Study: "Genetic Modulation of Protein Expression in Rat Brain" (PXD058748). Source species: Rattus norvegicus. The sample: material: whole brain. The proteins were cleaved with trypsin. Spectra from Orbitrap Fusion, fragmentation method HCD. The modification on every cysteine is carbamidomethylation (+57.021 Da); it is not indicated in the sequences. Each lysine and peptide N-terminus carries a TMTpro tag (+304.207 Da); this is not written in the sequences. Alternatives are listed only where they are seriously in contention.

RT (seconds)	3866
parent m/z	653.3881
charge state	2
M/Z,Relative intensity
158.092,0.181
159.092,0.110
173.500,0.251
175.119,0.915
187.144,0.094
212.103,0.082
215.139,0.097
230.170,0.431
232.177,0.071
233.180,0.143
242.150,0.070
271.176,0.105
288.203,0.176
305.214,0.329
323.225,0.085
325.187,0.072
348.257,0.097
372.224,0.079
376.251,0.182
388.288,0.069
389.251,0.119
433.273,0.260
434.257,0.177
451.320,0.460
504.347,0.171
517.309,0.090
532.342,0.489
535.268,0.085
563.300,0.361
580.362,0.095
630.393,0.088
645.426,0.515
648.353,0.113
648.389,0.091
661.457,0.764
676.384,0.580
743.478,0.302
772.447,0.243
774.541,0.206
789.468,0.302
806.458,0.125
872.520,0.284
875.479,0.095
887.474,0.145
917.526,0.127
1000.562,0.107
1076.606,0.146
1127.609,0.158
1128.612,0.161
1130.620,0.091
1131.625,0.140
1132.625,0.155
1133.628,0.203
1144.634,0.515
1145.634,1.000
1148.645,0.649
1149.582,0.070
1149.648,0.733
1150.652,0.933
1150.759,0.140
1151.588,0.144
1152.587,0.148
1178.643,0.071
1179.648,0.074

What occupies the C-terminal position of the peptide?
Arginine, written R.

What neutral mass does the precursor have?
It comes to 1304.762 Da, via (m/z − 1.00728) × 2.

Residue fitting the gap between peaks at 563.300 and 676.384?
Peak-to-peak difference 113.084; matches leucine or isoleucine (L/I), residue mass 113.084.

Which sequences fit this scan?
EELLQTLR
Probability correct: 99%
Also possible: none

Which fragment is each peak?
y1-17 at 158.092, y1 at 175.119, y2-17 at 271.176, y2 at 288.203, tag ion at 305.214, y3-17 at 372.224, y3 at 389.251, b1 at 434.257, y4 at 517.309, b2 at 563.300, y5 at 630.393, a3 at 648.389, b3 at 676.384, y6 at 743.478, b4 at 789.468, y7 at 872.520, b5 at 917.526, b6-18 at 1000.562

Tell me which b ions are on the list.
b1, b2, b3, b4 and b5.

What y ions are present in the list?
y1, y2, y3, y4, y5, y6 and y7.

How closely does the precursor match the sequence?
Theory gives m/z 653.3885; the error is then -0.6 ppm.

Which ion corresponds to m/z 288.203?
Identity of m/z 288.203: y2 - the last 2 residues (LR), charge 1+.